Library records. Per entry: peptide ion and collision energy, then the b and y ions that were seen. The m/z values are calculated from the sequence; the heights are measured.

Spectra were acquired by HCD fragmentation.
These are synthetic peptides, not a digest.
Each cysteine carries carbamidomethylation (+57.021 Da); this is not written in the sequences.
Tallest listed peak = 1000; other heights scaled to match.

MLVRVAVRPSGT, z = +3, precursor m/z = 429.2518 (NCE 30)
120.066 : 80 [y1]
177.087 : 6 [y2]
245.132 : 34 [b2]
250.654 : 8 [b4^2]
361.172 : 24 [y4]
471.778 : 43 [y9^2]
500.301 : 12 [b4]
517.273 : 23 [y5]
521.312 : 747 [y10^2]
555.334 : 21 [b10^2]
577.854 : 1000 [y11^2]
583.845 : 60 [b11^2]
616.341 : 32 [y6]
687.378 : 43 [y7]
786.447 : 43 [y8]

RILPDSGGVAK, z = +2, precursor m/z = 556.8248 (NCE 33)
147.113 : 429 [y1]
218.150 : 570 [y2]
270.192 : 26 [b2]
298.182 : 13 [b5^2]
317.218 : 46 [y3]
341.698 : 25 [b6^2]
365.690 : 10 [y8^2]
370.208 : 29 [b7^2]
374.240 : 41 [y4]
383.277 : 199 [b3]
398.719 : 77 [b8^2]
431.261 : 30 [y5]
448.253 : 8 [b9^2]
483.772 : 6 [b10^2]
518.293 : 200 [y6]
595.356 : 437 [b5]
633.320 : 12 [y7]
682.388 : 38 [b6]
730.373 : 120 [y8]
739.410 : 69 [b7]
796.431 : 1000 [b8]
843.457 : 27 [y9]
895.500 : 443 [b9]
956.541 : 20 [y10]
966.537 : 267 [b10]

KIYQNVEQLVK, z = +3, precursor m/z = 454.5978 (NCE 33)
147.113 : 468 [y1]
242.186 : 153 [b2]
244.166 : 14 [y4^2]
246.181 : 382 [y2]
267.158 : 56 [b4^2]
324.179 : 23 [b5^2]
359.265 : 264 [y3]
405.250 : 320 [b3]
487.324 : 328 [y4]
502.264 : 14 [b8^2]
533.308 : 272 [b4]
616.366 : 1000 [y5]
647.351 : 306 [b5]
715.435 : 124 [y6]
746.420 : 65 [b6]
829.478 : 54 [y7]
875.462 : 30 [b7]
1003.521 : 28 [b8]

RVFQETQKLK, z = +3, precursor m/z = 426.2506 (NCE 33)
147.113 : 307 [y1]
256.177 : 707 [b2]
260.197 : 198 [y2]
266.156 : 38 [b4^2]
309.203 : 52 [y5^2]
381.201 : 28 [b6^2]
388.292 : 237 [y3]
403.245 : 1000 [b3]
516.350 : 186 [y4]
531.304 : 705 [b4]
565.819 : 73 [b9^2]
617.398 : 363 [y5]
660.346 : 325 [b5]
746.441 : 154 [y6]
761.394 : 71 [b6]
889.453 : 96 [b7]
1017.548 : 29 [b8]

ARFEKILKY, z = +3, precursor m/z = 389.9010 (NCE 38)
182.081 : 365 [y1]
228.146 : 577 [b2]
310.176 : 544 [y2]
373.221 : 202 [b6^2]
375.214 : 218 [b3]
423.260 : 152 [y3]
429.763 : 43 [b7^2]
493.811 : 14 [b8^2]
504.257 : 631 [b4]
536.344 : 26 [y4]
632.352 : 1000 [b5]
745.436 : 201 [b6]
858.520 : 53 [b7]

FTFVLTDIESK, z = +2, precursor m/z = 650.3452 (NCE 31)
147.113 : 337 [y1]
234.145 : 116 [y2]
249.123 : 405 [b2]
396.192 : 118 [b3]
476.271 : 158 [y4]
591.298 : 168 [y5]
692.346 : 469 [y6]
805.430 : 1000 [y7]
824.419 : 215 [b7]
904.499 : 500 [y8]
1051.567 : 461 [y9]
1152.615 : 119 [y10]

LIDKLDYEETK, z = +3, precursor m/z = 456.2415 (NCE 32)
147.113 : 220 [y1]
227.175 : 85 [b2]
248.160 : 535 [y2]
377.203 : 154 [y3]
470.297 : 93 [b4]
506.246 : 176 [y4]
513.261 : 476 [y8^2]
570.775 : 550 [y9^2]
627.317 : 295 [y10^2]
669.309 : 418 [y5]
698.408 : 48 [b6]
784.336 : 858 [y6]
897.420 : 1000 [y7]
1025.515 : 128 [y8]
1140.542 : 127 [y9]

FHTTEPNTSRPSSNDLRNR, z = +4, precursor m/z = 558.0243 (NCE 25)
279.677 : 430 [y4^2]
285.135 : 303 [b2]
386.182 : 67 [b3]
481.244 : 28 [y8^2]
538.608 : 157 [y14^3]
557.917 : 120 [b15^3]
581.622 : 24 [y15^3]
586.278 : 26 [b10^2]
615.305 : 193 [y16^3]
616.273 : 46 [b5]
648.988 : 1000 [y17^3]
651.337 : 21 [y11^2]
713.325 : 29 [b6]
827.368 : 91 [b7]
836.372 : 111 [b15^2]

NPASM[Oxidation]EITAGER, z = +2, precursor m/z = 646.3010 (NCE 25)
175.119 : 59 [y1]
212.103 : 438 [b2]
283.140 : 235 [b3]
304.162 : 18 [y2]
361.183 : 183 [y3]
370.172 : 109 [b4]
432.220 : 203 [y4]
461.719 : 21 [y8^2]
505.235 : 49 [y9^2]
517.208 : 36 [b5]
533.268 : 436 [y5]
540.753 : 104 [y10^2]
589.280 : 1000 [y11^2]
759.334 : 113 [b7]
775.394 : 248 [y7]
860.382 : 47 [b8]
922.430 : 237 [y8]
931.419 : 38 [b9]
1009.462 : 749 [y9]
1080.499 : 216 [y10]

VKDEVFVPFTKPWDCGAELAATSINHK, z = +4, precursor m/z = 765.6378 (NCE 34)
147.113 : 210 [y1]
228.171 : 218 [b2]
284.172 : 279 [y2]
343.198 : 143 [b3]
350.193 : 179 [y6^2]
385.711 : 164 [y7^2]
398.215 : 375 [y3]
409.226 : 40 [b7^2]
421.230 : 131 [y8^2]
472.240 : 211 [b4]
477.772 : 121 [y9^2]
511.299 : 207 [y4]
571.309 : 298 [b5]
598.331 : 455 [y5]
606.323 : 51 [y12^2]
699.378 : 708 [y6]
718.377 : 782 [b6]
748.369 : 115 [y20^3]
770.416 : 935 [y7]
817.445 : 1000 [b7]
841.453 : 913 [y8]
885.417 : 223 [y16^2]
949.465 : 99 [y17^2]
953.464 : 88 [b16^2]
954.537 : 275 [y9]
988.982 : 117 [b17^2]
1053.504 : 326 [b18^2]
1061.567 : 74 [b9]
1083.579 : 102 [y10]
1122.049 : 211 [y20^2]
1162.614 : 85 [b10]
1486.695 : 49 [y14]
1769.828 : 76 [y16]

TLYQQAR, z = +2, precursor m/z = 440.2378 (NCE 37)
175.119 : 251 [y1]
215.139 : 157 [b2]
246.156 : 79 [y2]
251.640 : 3 [y4^2]
333.172 : 12 [y5^2]
374.215 : 216 [y3]
502.273 : 371 [y4]
665.337 : 1000 [y5]
778.421 : 48 [y6]

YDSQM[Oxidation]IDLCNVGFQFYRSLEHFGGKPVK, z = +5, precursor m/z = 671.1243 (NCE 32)
147.113 : 292 [y1]
246.181 : 26 [y2]
279.098 : 203 [b2]
343.234 : 276 [y3]
366.130 : 35 [b3]
366.724 : 28 [y7^2]
435.253 : 170 [y8^2]
494.188 : 129 [b4]
499.775 : 35 [y9^2]
555.635 : 31 [y14^3]
585.372 : 240 [y6]
598.321 : 110 [y15^3]
641.224 : 326 [b5]
647.344 : 155 [y16^3]
666.351 : 1000 [y17^3]
677.883 : 69 [y12^2]
699.374 : 283 [y18^3]
732.440 : 200 [y7]
737.388 : 201 [y19^3]
759.415 : 74 [y13^2]
790.732 : 108 [y20^3]
828.427 : 199 [y21^3]
832.949 : 180 [y14^2]
869.335 : 345 [b7]
869.499 : 90 [y8]
896.978 : 114 [y15^2]
970.513 : 85 [y16^2]
982.419 : 68 [b8]
998.542 : 40 [y9]
999.023 : 391 [y17^2]
1048.557 : 79 [y18^2]
1105.579 : 47 [y19^2]

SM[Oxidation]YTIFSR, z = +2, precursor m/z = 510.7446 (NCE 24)
175.119 : 17 [y1]
235.075 : 413 [b2]
262.151 : 57 [y2]
393.711 : 6 [y6^2]
398.138 : 86 [b3]
409.219 : 172 [y3]
467.229 : 55 [y7^2]
499.186 : 48 [b4]
522.303 : 156 [y4]
612.270 : 11 [b5]
623.351 : 343 [y5]
786.414 : 1000 [y6]
933.450 : 4 [y7]